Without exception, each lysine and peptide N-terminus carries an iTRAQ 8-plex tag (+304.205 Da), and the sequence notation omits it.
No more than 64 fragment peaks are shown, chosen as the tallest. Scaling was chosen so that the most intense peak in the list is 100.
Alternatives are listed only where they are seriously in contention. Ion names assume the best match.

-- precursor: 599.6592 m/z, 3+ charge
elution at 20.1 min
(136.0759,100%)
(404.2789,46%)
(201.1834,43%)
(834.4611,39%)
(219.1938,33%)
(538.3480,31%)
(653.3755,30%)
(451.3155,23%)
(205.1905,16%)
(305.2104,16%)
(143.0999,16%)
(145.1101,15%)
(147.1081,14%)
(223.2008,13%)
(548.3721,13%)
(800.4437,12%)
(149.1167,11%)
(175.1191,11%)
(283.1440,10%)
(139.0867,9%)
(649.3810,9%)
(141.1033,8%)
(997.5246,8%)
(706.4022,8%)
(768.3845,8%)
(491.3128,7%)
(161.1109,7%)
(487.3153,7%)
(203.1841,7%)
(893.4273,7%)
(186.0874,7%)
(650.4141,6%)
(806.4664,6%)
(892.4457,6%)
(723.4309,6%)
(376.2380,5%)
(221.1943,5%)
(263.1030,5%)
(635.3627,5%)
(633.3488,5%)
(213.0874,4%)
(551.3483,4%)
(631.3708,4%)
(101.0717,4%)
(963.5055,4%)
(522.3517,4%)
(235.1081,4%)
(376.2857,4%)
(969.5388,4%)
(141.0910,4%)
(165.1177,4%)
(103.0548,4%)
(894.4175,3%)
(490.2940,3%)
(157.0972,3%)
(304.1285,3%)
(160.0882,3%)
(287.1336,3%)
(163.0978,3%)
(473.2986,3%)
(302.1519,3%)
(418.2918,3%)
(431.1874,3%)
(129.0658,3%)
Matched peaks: immonium Y = 136.0759 | b1 = 404.2789 | b6 = 834.4611 | y2 = 538.3480 | y3 = 653.3755 | y1 = 451.3155 | intact tag = 305.2104 | y4 = 800.4437 | b4 = 649.3810 | b7 = 997.5246 | b5 = 706.4022 | b2 = 491.3128 | int. GQ = 186.0874 | a6 = 806.4664 | int. FD = 263.1030 | y3-H2O = 635.3627 | b4-H2O = 631.3708 | immonium Q = 101.0717 | y5 = 963.5055 | int. FD-CO = 235.1081 | a1 = 376.2857 | int. TGQ = 287.1336 | b2-H2O = 473.2986
ID: VSGTGQYFDSK, 99%
Mods: only the fixed ones
Chemical formula: C66[13C]14H125N19[15N]2O25
Calculated mass: 1795.9566 Da
Precursor error: -0.5 ppm
Intensity explained: 53%
Cleavages seen: 9 of 10
Organism: Acanthochromis polyacanthus

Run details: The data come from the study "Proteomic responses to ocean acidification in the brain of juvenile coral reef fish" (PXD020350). The sample was obtained from Acanthochromis polyacanthus. Experimental condition: material: whole brain; time: juvenile, 5 weeks old; extract: protein, tryptic peptides, SCX fractionated; mixed channels: control and elevated CO2 (short-term, long-term, inter-generational) for sensitive and tolerant parental phenotypes. Peptides were produced with trypsin as the protease. Acquisition instrument: Q Exactive HF.